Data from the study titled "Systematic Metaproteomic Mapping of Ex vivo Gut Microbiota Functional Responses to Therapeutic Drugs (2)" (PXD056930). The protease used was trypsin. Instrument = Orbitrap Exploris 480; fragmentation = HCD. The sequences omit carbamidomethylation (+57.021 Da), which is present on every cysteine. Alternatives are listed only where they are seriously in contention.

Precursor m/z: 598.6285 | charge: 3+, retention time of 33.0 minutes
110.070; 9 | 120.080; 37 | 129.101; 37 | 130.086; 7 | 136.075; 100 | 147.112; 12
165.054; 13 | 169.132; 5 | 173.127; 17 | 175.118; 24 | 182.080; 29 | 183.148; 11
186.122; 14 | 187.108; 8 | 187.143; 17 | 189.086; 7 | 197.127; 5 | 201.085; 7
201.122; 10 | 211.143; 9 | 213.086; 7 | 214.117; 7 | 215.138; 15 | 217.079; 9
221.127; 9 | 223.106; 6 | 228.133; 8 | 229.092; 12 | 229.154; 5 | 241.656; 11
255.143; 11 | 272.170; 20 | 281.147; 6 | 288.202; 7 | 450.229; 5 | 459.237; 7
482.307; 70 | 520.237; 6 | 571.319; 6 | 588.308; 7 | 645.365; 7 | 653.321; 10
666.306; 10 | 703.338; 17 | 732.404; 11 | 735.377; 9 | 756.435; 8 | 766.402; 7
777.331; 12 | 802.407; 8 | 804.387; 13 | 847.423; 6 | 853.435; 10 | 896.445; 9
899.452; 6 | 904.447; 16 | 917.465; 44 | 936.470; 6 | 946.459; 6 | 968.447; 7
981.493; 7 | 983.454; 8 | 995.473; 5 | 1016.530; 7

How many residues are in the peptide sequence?
It has 15 residues.

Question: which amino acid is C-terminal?
It is arginine (R).

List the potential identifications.
KEFDEQLGDSYPIPR
Conf.: very strong

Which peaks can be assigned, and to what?
* 120.080 = Imm-F
* 136.075 = Imm-Y
* 175.118 = y1
* 241.656 = y4^2+
* 255.143 = y2-NH3
* 272.170 = y2
* 482.307 = y4
* 520.237 = b4
* 645.365 = y5
* 732.404 = y6
* 777.331 = b6
* 847.423 = y7
* 904.447 = y8